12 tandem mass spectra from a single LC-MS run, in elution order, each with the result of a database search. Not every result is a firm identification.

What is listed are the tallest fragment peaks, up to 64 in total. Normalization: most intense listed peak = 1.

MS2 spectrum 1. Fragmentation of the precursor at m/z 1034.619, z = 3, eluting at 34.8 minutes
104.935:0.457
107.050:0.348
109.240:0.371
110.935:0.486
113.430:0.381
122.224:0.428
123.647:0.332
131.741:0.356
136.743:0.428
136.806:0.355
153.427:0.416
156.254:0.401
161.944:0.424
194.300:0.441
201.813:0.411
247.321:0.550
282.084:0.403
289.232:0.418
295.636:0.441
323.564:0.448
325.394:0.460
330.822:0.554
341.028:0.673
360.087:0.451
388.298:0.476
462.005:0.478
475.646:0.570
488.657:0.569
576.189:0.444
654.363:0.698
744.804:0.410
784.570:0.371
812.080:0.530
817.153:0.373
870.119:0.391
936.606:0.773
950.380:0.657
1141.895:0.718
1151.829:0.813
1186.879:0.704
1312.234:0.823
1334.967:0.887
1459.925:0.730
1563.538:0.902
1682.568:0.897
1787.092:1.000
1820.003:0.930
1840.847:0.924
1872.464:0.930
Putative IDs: no peptide assigned

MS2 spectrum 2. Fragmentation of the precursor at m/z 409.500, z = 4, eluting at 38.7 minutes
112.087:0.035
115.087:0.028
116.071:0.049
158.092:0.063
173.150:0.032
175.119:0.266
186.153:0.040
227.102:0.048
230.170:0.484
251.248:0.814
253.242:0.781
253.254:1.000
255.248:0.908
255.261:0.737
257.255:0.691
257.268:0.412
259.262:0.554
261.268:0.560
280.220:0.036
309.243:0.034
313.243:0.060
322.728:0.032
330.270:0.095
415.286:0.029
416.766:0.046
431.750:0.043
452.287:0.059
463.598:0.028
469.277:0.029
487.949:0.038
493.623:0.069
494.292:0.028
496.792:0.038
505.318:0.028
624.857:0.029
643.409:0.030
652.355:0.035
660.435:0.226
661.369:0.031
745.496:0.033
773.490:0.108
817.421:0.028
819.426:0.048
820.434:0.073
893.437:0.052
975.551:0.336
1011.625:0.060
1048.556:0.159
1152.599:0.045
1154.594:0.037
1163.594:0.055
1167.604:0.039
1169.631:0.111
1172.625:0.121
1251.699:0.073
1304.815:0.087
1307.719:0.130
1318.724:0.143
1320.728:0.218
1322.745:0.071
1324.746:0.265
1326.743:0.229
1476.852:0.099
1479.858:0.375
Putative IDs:
1) [TMT6plex]-K[TMT6plex]GESDK[TMT6plex]QR, 0.80
Identified fragments: 175.119 y1; 660.435 y3; 431.750 y5 2+; 1048.556 y7; 322.728 b2 2+; 773.490 b3; 975.551 b5; 158.092 y1-NH3; 643.409 y3-NH3; 745.496 a3; 112.087 imm(R-NH3); 230.170 intact tag

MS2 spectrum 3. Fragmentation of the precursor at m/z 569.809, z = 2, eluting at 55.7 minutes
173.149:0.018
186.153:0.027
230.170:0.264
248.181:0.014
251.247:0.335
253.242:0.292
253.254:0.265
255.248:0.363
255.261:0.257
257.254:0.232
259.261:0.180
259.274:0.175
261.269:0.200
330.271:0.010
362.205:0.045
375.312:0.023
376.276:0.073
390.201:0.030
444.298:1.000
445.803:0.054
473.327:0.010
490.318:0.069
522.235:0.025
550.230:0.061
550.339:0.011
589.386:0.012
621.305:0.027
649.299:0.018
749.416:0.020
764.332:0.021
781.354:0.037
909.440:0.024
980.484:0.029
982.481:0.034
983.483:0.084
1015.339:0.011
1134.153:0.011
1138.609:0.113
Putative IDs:
1) [Acetyl]-SC[Carbamidomethyl]FIVNK[TMT6plex], 0.45
Identified fragments: 376.276 y1; 490.318 y2; 589.386 y3; 550.230 b4; 649.299 b5; 522.235 a4; 621.305 a5; 1138.609 precursor; 230.170 intact tag

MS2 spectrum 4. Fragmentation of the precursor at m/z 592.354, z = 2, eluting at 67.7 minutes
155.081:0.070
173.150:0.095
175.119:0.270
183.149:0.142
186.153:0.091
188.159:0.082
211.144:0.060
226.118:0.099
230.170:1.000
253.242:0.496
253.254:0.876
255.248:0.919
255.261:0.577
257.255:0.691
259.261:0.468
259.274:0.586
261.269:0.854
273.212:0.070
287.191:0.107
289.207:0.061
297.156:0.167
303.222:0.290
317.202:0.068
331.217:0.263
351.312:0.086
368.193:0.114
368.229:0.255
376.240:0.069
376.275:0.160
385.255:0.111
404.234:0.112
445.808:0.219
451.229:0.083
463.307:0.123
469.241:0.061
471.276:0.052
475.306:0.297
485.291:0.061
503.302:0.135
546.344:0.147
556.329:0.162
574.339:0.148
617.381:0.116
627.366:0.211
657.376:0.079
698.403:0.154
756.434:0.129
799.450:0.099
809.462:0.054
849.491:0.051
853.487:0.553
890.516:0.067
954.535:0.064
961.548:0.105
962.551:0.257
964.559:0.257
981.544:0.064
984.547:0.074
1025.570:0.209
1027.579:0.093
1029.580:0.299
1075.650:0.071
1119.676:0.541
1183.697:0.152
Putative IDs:
1) [TMT6plex]-TPGAAATPIR, 0.95
Identified fragments: 175.119 y1; 385.255 y3; 756.434 y8; 853.487 y9; 331.217 b1; 485.291 b3; 556.329 b4; 627.366 b5; 698.403 b6; 799.450 b7; 368.229 y3-NH3; 303.222 a1; 1183.697 precursor; 230.170 intact tag

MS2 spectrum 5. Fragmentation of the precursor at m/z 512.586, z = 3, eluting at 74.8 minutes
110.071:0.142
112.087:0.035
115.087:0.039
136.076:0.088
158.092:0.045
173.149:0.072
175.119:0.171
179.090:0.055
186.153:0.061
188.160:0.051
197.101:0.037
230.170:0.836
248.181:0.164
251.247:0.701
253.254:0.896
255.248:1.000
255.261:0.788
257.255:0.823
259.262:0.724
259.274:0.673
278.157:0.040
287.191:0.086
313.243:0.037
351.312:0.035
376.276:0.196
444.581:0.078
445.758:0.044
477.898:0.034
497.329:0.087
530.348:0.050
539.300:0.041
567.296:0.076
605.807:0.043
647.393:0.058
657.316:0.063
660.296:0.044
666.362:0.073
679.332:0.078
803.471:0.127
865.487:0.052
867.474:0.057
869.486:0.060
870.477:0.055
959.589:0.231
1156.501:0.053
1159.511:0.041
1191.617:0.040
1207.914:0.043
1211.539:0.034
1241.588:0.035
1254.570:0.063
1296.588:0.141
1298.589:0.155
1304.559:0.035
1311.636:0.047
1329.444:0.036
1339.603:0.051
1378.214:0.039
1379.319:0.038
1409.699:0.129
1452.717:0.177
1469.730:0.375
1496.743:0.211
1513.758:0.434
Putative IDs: no confident match

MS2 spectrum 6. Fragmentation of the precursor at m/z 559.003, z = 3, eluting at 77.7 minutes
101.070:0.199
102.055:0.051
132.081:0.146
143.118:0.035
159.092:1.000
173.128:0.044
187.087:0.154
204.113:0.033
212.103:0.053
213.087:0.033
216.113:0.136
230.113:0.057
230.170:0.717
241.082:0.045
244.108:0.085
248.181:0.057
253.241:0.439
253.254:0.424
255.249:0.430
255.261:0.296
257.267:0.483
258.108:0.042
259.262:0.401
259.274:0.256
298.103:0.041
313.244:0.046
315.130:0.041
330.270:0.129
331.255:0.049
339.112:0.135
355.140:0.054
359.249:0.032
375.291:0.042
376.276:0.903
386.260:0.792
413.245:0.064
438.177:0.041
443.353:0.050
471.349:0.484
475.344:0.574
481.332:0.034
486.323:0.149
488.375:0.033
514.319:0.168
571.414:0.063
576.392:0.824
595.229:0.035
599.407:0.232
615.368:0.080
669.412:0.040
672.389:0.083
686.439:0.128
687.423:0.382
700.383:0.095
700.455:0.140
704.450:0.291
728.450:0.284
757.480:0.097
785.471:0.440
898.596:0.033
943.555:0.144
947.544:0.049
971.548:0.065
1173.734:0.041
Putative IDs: unidentified

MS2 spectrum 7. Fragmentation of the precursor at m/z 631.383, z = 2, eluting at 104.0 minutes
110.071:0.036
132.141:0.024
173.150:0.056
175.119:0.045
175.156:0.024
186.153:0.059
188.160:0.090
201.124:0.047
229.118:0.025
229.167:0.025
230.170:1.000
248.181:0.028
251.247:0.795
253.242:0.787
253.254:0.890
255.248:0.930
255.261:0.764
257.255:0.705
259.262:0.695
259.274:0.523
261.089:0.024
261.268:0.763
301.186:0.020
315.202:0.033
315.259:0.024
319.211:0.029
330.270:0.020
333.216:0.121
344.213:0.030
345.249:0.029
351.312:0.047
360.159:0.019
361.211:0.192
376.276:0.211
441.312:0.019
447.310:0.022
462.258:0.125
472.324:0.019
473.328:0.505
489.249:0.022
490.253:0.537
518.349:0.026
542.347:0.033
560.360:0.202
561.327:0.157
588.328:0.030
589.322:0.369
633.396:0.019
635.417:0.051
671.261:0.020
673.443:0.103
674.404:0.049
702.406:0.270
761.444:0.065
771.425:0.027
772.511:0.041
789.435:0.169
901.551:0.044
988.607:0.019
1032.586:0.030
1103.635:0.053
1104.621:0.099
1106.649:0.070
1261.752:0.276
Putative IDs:
1) [TMT6plex]-MEVLSPK[TMT6plex], 0.90
Identified fragments: 376.276 y1; 473.328 y2; 560.360 y3; 673.443 y4; 772.511 y5; 901.551 y6; 361.211 b1; 490.253 b2; 589.322 b3; 702.406 b4; 789.435 b5; 542.347 y3-H2O; 771.425 b5-H2O; 333.216 a1; 462.258 a2; 561.327 a3; 761.444 a5; 1261.752 precursor; 230.170 intact tag

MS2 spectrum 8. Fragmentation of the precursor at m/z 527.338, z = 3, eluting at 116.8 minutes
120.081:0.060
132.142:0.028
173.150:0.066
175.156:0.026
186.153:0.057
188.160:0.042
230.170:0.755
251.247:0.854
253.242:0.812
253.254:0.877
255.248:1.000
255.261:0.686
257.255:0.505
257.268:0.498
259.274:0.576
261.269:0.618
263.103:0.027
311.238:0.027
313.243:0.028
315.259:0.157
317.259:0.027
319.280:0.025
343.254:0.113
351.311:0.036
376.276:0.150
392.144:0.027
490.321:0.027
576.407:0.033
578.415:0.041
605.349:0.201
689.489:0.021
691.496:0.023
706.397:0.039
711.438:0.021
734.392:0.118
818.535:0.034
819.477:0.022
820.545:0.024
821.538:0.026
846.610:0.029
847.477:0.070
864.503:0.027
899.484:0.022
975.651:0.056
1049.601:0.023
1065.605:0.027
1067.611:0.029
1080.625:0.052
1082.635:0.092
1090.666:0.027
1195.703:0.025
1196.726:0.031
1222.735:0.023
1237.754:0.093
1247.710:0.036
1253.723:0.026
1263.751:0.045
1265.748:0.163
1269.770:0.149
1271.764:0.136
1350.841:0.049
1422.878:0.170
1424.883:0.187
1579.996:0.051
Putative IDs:
1) [TMT6plex]-IFDELK[TMT6plex]K[TMT6plex], 0.85
Identified fragments: 376.276 y1; 846.610 y3; 975.651 y4; 1237.754 y6; 343.254 b1; 490.321 b2; 605.349 b3; 734.392 b4; 847.477 b5; 315.259 a1; 706.397 a4; 819.477 a5; 1579.996 precursor; 120.081 imm(F); 230.170 intact tag

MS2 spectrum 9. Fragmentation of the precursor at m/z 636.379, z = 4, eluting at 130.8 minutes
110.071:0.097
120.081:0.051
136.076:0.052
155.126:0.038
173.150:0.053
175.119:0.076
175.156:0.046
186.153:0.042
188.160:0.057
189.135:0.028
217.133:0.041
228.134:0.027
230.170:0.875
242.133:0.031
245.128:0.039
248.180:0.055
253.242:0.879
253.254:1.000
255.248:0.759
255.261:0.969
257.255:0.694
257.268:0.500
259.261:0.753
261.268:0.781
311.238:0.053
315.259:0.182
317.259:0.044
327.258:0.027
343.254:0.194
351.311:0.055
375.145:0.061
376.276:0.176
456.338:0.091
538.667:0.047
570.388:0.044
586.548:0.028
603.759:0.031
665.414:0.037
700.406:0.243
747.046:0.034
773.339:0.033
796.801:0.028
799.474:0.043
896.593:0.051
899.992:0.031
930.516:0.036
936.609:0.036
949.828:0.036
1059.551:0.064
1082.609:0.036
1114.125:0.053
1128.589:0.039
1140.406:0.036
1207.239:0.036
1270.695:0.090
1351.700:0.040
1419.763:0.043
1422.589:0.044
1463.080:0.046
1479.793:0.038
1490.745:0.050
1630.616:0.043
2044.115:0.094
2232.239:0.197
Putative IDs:
1) [TMT6plex]-ILEDVMEK[TMT6plex]ETYK[TMT6plex]K[TMT6plex], 0.90
Identified fragments: 376.276 y1; 896.593 y3; 343.254 b1; 456.338 b2; 700.406 b4; 799.474 b5; 930.516 b6; 1059.551 b7; 315.259 a1; 136.076 imm(Y); 230.170 intact tag

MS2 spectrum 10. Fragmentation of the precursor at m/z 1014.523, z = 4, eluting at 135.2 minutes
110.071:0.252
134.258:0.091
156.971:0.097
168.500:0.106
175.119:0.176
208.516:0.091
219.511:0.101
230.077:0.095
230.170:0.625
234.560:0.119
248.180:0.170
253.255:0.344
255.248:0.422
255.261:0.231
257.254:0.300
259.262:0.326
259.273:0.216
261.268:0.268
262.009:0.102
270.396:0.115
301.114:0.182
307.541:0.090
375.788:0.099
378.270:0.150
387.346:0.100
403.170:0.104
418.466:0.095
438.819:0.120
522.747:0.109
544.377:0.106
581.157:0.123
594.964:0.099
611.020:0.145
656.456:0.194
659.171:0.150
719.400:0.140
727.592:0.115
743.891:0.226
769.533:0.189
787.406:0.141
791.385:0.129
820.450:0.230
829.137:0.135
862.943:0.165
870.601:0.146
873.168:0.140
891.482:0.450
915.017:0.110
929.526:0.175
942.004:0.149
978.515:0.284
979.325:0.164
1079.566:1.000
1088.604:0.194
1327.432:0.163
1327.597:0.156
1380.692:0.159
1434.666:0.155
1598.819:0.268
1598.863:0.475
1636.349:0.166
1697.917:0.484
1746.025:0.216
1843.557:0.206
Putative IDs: none found

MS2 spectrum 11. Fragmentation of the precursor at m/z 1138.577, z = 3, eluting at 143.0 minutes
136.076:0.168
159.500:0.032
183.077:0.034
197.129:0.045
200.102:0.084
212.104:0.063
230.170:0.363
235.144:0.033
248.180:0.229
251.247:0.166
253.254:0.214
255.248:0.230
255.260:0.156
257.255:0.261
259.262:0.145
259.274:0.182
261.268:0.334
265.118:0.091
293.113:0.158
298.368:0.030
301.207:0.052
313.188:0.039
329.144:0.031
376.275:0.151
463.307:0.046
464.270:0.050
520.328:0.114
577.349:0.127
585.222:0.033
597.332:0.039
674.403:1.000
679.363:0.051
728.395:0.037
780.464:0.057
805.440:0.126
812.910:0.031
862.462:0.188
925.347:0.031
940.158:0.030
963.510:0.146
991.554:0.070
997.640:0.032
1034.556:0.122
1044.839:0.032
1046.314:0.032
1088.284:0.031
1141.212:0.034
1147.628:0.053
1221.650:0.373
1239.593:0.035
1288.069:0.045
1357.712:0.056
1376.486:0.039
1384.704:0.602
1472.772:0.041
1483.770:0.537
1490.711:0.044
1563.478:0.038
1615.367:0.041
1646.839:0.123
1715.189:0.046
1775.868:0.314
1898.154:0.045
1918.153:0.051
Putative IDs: unidentified

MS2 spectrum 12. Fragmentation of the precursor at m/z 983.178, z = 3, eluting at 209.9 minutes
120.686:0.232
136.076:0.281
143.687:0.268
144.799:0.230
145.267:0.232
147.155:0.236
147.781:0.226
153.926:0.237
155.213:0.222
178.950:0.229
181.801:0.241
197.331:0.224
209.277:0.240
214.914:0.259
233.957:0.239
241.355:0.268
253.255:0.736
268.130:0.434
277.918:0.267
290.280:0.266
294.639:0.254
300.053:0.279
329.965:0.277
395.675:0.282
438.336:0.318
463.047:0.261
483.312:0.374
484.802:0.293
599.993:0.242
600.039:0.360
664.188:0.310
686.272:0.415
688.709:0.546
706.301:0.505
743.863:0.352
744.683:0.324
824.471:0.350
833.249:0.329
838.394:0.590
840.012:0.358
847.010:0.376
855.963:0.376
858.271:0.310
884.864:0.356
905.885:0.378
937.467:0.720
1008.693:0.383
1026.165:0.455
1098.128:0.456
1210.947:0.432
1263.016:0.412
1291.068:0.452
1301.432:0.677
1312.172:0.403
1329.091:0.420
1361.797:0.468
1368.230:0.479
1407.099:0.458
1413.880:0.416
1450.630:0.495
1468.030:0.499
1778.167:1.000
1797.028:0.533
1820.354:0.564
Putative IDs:
1) [TMT6plex]-EVGC[Carbamidomethyl]YVPTSFDELGQVIGDLYK[TMT6plex], 0.60
Identified fragments: 824.471 y5; 838.394 b5; 937.467 b6; 136.076 imm(Y)

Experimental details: The sample originates from Mytilus galloprovincialis. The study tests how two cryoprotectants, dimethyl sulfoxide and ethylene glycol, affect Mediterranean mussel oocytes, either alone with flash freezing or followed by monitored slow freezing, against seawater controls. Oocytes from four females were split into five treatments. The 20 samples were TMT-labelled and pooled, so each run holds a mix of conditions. The sample: material: oocytes; multiplexed conditions: seawater control, DMSO 1.5 M, ethylene glycol 1.5 M, each cryoprotectant with flash freezing or monitored slow freezing; fraction: 5. The protease used was trypsin. The peptides were measured on LTQ Orbitrap Elite.